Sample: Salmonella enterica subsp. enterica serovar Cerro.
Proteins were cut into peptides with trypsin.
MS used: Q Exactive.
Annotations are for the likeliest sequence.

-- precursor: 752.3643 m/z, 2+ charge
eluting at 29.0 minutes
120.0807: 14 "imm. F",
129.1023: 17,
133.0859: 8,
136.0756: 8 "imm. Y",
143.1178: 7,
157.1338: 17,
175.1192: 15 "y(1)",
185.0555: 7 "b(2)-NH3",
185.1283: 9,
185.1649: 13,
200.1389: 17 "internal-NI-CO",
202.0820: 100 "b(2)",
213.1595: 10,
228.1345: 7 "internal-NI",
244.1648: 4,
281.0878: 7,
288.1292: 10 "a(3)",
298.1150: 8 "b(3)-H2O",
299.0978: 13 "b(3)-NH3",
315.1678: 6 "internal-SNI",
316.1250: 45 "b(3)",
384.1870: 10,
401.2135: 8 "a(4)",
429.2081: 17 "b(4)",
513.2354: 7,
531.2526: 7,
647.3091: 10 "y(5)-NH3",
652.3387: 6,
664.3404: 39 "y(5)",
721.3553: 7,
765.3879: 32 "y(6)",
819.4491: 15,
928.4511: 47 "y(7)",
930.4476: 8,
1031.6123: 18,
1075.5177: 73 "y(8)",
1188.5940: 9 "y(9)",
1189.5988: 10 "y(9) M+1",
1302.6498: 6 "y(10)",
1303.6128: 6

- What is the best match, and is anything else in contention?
  NSNIFYTPTYQR
Est. probability: 0.99